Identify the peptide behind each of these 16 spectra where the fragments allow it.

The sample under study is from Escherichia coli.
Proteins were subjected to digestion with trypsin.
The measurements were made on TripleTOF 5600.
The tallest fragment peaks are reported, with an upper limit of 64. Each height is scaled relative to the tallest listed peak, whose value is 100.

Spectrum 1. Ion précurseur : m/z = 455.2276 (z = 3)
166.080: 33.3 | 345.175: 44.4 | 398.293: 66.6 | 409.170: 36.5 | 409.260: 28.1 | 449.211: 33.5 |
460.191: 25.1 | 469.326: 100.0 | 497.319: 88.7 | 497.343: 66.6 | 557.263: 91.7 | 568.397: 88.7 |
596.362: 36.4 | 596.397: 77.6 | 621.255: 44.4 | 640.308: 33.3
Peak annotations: 409.170 = y3 +M[Oxidation]DK, 621.255 = y5 +PD, 497.319 = b5, 596.397 = b6 +V, 345.175 = y3-64, 409.260 = b4-17, 469.326 = a5, 568.397 = a6
Likeliest peptide: RGVLAVM[Oxidation]PDM[Oxidation]DK
Probability correct: 90%

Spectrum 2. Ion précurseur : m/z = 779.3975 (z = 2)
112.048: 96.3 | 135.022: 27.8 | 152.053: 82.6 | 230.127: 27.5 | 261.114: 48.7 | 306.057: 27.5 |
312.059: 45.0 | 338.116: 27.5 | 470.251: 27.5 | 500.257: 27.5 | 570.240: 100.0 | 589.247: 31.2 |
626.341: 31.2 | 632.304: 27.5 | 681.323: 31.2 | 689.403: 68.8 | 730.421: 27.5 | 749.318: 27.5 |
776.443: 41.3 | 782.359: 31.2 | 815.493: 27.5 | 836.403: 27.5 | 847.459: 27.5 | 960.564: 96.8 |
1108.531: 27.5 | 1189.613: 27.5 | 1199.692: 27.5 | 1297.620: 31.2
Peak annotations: 689.403 = y7, 776.443 = y8 +S, 847.459 = y9 +A, 960.564 = y10 +L, 782.359 = b7, 1199.692 = y13-98, 500.257 = b5-98, 730.421 = prec-98^2, 338.116 = int(IS[Phospho]G)
Likeliest peptide: M[Oxidation]IS[Phospho]GILASPGIAFGK
Probability correct: 90%

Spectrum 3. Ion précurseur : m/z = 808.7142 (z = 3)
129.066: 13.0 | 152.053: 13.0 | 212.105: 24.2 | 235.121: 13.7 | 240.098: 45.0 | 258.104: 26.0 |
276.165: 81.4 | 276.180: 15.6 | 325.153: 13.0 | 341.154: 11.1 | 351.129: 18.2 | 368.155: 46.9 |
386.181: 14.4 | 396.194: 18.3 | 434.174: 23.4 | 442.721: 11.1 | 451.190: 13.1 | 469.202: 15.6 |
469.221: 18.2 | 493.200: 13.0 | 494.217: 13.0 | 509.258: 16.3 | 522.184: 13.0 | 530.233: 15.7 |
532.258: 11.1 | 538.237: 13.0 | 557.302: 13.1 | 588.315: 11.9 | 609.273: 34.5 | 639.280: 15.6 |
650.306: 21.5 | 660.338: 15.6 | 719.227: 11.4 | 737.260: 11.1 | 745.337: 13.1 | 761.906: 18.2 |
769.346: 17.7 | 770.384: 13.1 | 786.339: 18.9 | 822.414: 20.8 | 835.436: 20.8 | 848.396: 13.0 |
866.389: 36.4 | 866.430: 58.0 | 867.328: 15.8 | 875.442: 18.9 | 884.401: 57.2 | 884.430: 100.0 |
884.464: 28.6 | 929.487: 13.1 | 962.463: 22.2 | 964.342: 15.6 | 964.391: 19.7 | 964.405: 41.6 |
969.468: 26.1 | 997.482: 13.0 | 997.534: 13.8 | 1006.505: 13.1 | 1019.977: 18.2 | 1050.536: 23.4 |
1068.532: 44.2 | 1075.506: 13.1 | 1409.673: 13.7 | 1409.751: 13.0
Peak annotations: 276.165 = y2 +TR, 650.306 = y6, 884.430 = y8 +PH, 442.721 = y8^2, 1068.532 = y10 +AI, 761.906 = y15^2, 835.436 = y16^2 +F, 969.468 = y18^2 +S[Phospho]T, 1019.977 = y19^2 +T, 258.104 = b2 +EQ, 769.346 = y7-18, 1050.536 = y10-18, 1075.506 = y20-17^2, 240.098 = b2-18, 368.155 = b3-18, 469.202 = b4-18, 737.260 = b6-18
Likeliest peptide: EQQTS[Phospho]TFLGNGIAIPHGTTDTR
Probability correct: 45%
Alternative assignments: EQQT[Phospho]STFLGNGIAIPHGTTDTR (20%); EQQTST[Phospho]FLGNGIAIPHGTTDTR (20%)

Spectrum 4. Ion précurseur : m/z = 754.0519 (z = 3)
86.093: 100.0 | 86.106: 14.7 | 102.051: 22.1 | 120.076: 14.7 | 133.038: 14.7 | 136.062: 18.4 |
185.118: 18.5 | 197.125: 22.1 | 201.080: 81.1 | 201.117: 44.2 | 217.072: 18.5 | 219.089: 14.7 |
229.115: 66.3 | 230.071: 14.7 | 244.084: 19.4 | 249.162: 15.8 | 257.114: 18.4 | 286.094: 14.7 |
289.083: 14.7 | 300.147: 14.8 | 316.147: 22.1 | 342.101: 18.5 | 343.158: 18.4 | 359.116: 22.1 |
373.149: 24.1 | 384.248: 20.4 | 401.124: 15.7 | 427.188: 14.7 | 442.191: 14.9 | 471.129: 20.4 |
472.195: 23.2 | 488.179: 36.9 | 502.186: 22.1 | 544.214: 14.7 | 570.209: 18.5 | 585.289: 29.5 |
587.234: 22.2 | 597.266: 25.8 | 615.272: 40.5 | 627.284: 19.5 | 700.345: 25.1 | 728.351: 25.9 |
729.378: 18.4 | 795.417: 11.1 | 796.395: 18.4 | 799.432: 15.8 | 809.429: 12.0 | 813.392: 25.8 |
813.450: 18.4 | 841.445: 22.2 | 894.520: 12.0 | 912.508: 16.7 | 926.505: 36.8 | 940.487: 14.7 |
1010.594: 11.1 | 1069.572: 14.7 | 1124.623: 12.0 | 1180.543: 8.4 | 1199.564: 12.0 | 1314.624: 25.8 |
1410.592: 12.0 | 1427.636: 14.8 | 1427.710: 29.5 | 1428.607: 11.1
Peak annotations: 728.351 = y6, 841.445 = y7 +L, 809.429 = y14^2, 229.115 = b2 +LD, 343.158 = b3 +N, 86.093 = imm(L/I)
Likeliest peptide: LDNNVSYGITLTQLVYDFGK
Probability correct: 90%

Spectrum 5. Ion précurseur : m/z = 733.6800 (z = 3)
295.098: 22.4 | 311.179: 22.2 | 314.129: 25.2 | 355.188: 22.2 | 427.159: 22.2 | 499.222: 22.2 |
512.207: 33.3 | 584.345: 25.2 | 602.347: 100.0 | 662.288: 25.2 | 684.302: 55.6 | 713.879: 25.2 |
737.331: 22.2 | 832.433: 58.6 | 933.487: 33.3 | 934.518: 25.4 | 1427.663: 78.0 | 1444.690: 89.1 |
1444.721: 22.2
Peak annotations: 602.347 = y6, 832.433 = y8 +TE, 933.487 = y9 +T, 1444.690 = y14, 684.302 = b8, 584.345 = y6-18, 1427.663 = y14-17, 427.159 = b5-18, 737.331 = b9-18, 512.207 = int(PGNNE)
Likeliest peptide: NSGDAPAAAPGNNETTEPVGTTK
Probability correct: 60%
Alternative assignments: none of these (40%)

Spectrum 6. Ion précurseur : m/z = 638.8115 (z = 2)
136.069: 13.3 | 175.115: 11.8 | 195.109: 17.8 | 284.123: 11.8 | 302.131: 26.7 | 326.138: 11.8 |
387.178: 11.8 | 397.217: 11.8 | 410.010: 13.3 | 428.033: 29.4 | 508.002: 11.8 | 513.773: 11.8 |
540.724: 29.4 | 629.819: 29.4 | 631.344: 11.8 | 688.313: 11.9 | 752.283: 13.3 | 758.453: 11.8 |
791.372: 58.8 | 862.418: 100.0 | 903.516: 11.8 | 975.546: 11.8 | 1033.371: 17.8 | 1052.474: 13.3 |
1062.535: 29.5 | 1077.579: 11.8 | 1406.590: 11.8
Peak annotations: 631.344 = y5, 791.372 = y6 +C[Carbamidomethyl], 862.418 = y7 +A, 1062.535 = y9 +SI, 302.131 = b3 +VDS, 387.178 = y6-18^2, 284.123 = b3-18, 397.217 = b4-18, 629.819 = prec-18^2
Likeliest peptide: VDSIAC[Carbamidomethyl]DLVER
Probability correct: 90%

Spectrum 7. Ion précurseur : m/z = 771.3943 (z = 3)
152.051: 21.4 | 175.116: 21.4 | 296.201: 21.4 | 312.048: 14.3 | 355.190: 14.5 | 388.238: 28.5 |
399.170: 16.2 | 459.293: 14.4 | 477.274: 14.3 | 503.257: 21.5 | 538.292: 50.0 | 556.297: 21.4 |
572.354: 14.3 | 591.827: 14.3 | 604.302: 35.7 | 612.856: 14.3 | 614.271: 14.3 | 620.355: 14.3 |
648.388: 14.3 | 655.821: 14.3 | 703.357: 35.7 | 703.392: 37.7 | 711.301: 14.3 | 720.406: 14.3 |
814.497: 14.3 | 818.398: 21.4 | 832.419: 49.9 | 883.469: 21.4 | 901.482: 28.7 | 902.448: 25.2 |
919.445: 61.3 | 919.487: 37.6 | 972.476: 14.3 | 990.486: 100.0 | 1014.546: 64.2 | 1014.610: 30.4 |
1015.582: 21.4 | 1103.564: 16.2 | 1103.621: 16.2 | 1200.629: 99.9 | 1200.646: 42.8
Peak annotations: 175.116 = y1 +R, 503.257 = y4 +DVN, 604.302 = y5 +T, 832.419 = y7 +EV, 919.445 = y8 +S, 990.486 = y9 +A, 1103.564 = y10 +I, 1200.629 = y11 +P, 972.476 = y9-18, 296.201 = b3-98, 538.292 = b5-98, 901.482 = b8-98, 1014.546 = b9-98
Likeliest peptide: T[Phospho]VINQVTYLPIASEVTDVNR
Probability correct: 80%
Alternative assignments: TVINQVT[Phospho]YLPIASEVTDVNR (15%)

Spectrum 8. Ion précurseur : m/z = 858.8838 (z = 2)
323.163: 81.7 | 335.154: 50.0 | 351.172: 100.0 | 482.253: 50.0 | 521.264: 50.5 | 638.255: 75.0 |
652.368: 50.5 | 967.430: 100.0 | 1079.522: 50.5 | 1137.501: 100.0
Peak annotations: 335.154 = y2 +C[Carbamidomethyl]R, 638.255 = y5 +TSD, 967.430 = y8 +TEV, 1137.501 = y10 +GL, 1079.522 = b10, 482.253 = b5-98, 652.368 = b7-98
Likeliest peptide: ES[Phospho]GLLGLTEVTSDC[Carbamidomethyl]R
Probability correct: 90%

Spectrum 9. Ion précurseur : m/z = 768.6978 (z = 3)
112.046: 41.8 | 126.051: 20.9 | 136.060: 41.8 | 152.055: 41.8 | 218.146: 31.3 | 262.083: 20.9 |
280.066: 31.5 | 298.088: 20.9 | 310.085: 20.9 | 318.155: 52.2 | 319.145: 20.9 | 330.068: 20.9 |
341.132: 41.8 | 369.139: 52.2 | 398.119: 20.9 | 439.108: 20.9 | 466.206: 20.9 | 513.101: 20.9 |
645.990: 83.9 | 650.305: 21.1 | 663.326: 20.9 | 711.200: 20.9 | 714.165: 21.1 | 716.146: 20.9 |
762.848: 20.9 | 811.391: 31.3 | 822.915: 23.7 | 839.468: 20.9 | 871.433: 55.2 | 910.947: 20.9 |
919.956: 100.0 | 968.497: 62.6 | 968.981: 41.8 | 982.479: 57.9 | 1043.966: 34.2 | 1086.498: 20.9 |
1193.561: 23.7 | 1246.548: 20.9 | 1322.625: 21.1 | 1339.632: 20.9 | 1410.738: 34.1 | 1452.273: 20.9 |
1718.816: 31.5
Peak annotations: 218.146 = y2 +AK, 982.479 = y9, 1339.632 = y12 +IED, 871.433 = y16^2, 919.956 = y17^2 +P, 369.139 = b4, 466.206 = b5 +P, 1322.625 = b13, 1043.966 = b20^2, 910.947 = y17-18^2, 762.848 = b15-18^2
Likeliest peptide: [Gln->pyro-Glu]-QDAAPPPPHAIEDGYRGTDDAK
Probability correct: 60%
Alternative assignments: none of these (40%)

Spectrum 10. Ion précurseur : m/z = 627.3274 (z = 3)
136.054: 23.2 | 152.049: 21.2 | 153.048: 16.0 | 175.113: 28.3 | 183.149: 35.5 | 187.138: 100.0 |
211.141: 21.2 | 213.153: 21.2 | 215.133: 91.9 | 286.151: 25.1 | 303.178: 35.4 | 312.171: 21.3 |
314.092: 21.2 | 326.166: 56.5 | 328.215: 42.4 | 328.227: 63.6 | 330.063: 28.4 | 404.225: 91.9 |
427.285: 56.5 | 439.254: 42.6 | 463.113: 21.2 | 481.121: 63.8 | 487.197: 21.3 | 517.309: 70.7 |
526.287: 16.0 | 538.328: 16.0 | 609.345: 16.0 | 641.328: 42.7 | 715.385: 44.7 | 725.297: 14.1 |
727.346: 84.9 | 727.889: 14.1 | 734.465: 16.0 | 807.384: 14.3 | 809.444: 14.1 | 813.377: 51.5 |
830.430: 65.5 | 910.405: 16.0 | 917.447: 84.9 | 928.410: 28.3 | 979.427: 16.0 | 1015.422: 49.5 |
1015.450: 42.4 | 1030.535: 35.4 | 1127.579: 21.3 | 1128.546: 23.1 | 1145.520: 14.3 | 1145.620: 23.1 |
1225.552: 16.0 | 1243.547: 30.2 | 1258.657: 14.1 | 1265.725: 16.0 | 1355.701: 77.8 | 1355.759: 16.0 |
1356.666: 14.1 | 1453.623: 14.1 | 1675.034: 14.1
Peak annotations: 303.178 = y2 +QR, 404.225 = y3 +T, 517.309 = y4 +L, 1015.422 = y8, 727.346 = y12^2, 328.227 = b3 +TIL, 427.285 = b4 +V, 286.151 = y2-17, 715.385 = y6-98, 917.447 = y8-98, 1030.535 = y9-98, 1355.701 = y12-98, 727.889 = y13-98^2, 439.254 = int(PIDI), 526.287 = int(PIDIS)
Likeliest peptide: TILVPIDISDS[Phospho]ELTQR
Probability correct: 98%

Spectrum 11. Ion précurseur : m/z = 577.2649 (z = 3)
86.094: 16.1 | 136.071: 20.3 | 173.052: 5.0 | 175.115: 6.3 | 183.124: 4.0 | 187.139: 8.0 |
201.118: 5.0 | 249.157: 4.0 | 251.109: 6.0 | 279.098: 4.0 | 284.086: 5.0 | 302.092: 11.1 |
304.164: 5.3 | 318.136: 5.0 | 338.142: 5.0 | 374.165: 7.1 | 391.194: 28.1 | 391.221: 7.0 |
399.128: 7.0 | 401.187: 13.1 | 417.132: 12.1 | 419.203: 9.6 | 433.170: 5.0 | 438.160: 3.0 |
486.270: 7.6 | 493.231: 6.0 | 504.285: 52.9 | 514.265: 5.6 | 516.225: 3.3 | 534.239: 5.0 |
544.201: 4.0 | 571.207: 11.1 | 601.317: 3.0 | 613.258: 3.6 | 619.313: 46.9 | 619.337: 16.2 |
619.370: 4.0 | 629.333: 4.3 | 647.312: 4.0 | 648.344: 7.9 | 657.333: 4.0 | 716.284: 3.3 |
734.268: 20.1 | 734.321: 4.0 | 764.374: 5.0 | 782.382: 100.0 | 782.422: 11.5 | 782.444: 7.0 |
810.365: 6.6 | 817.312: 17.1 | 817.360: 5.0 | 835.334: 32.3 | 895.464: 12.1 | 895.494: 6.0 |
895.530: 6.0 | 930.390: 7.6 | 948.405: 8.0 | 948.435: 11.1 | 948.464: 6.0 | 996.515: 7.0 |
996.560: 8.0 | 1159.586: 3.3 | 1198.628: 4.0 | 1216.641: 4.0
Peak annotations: 304.164 = y2 +ER, 391.194 = y3 +S, 504.285 = y4 +L, 619.313 = y5 +D, 782.382 = y6 +Y, 895.464 = y7 +L, 996.515 = y8 +T, 1159.586 = y9 +Y, 657.333 = y11^2 +PG, 417.132 = b4, 571.207 = b6 +PG, 734.268 = b7 +Y, 835.334 = b8 +T, 948.405 = b9 +L, 486.270 = y4-18, 764.374 = y6-18, 284.086 = b3-18, 817.312 = b8-18, 930.390 = b9-18
Likeliest peptide: DGEDPGYTLYDLSER
Probability correct: 99%

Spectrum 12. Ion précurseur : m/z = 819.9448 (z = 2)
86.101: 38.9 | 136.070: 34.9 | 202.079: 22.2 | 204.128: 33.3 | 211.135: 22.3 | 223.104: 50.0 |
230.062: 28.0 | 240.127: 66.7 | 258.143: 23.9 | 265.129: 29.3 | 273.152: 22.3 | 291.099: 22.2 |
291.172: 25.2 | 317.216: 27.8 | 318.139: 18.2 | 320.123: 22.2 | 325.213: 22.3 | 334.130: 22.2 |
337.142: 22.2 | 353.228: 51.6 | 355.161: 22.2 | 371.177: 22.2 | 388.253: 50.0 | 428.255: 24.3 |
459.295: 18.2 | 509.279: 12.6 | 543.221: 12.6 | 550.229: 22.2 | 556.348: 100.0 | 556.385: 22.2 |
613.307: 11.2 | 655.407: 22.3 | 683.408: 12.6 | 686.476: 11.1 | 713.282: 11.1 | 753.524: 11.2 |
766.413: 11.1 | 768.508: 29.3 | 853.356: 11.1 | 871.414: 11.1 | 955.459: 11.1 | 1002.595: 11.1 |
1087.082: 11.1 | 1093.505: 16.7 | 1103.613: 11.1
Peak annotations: 317.216 = y3 +LGK, 388.253 = y4 +A, 459.295 = y5 +A, 556.348 = y6 +P, 655.407 = y7 +V, 768.508 = y8 +I, 1002.595 = y10 +FS, 355.161 = b4-18, 853.356 = b8-18, 258.143 = a3
Likeliest peptide: DGISYTFSIVPAALGK
Probability correct: 90%

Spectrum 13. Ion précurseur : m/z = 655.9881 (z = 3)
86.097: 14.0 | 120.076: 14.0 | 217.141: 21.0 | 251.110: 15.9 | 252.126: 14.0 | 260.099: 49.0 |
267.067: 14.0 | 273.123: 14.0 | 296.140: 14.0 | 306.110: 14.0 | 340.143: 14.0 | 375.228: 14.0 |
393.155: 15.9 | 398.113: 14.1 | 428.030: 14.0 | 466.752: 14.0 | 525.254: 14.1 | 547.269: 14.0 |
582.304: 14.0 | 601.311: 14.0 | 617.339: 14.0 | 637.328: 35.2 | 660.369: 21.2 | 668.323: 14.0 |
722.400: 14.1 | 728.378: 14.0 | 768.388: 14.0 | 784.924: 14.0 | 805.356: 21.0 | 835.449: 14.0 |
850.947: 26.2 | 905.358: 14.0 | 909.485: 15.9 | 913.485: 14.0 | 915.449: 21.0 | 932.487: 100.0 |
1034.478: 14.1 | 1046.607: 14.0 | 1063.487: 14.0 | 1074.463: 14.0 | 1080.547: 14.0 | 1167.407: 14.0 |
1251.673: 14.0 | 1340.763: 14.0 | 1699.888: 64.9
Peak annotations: 375.228 = y3 +ISR, 617.339 = y5 +QN, 835.449 = y7 +FA, 932.487 = y8 +P, 466.752 = y8^2, 728.378 = y13^2, 784.924 = y14^2 +I, 1699.888 = y15 +M, 398.113 = b3 +S[Phospho]VM, 1251.673 = y11-18, 86.097 = imm(L/I)
Likeliest peptide: S[Phospho]VMIDASHLPFAQNISR
Probability correct: 90%

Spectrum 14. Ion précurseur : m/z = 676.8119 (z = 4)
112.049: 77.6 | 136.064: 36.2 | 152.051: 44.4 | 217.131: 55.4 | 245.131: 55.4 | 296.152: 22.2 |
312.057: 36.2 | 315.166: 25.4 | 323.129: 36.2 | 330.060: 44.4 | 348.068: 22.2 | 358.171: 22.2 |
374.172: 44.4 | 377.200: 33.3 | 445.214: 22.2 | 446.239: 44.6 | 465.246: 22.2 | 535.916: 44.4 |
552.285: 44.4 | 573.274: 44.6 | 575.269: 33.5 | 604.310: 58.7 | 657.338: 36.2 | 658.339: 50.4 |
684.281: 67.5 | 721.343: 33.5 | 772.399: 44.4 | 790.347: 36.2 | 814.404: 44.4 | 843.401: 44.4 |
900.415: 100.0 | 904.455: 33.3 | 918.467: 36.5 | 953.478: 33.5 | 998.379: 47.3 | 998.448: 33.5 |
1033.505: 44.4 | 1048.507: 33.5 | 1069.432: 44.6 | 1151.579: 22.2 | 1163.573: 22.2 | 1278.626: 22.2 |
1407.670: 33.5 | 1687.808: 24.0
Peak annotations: 446.239 = y4, 684.281 = y6 +S[Phospho]A, 998.379 = y10, 1069.432 = y11 +A, 245.131 = b2 +LM, 374.172 = b3 +E, 814.404 = b7, 1278.626 = b11, 315.166 = y3-17, 657.338 = y7-98, 843.401 = y9-98, 900.415 = y10-98, 358.171 = int(QQT), 445.214 = int(MEIA)
Likeliest peptide: LMEIAQQQHAQQQTAGADAS[Phospho]ANNAK
Probability correct: 90%

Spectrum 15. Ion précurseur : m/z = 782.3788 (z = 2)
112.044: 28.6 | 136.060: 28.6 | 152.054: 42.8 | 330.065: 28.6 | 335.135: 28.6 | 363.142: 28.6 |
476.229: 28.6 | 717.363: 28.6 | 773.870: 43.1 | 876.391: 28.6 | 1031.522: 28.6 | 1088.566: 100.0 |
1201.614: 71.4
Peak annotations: 717.363 = y6, 1031.522 = y9 +SVQ, 1201.614 = y11 +LG, 363.142 = b3 +[Gln->pyro-Glu]-QNH, 476.229 = b4 +L, 773.870 = prec-17^2
Likeliest peptide: [Gln->pyro-Glu]-QNHLGSVQEEGNLR
Probability correct: 90%

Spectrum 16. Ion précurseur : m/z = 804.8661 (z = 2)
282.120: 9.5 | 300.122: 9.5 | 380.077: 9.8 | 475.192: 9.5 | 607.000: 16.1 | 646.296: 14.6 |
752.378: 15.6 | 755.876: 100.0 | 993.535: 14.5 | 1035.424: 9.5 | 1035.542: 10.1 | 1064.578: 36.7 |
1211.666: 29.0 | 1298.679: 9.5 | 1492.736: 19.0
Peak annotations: 752.378 = y6, 993.535 = y8 +QL, 1064.578 = y9 +A, 1298.679 = y11 +SF, 300.122 = b3-98, 646.296 = b6-98, 755.876 = prec-98^2
Likeliest peptide: T[Phospho]ESFAQLFEESLK
Probability correct: 70%
Alternative assignments: TES[Phospho]FAQLFEESLK (30%)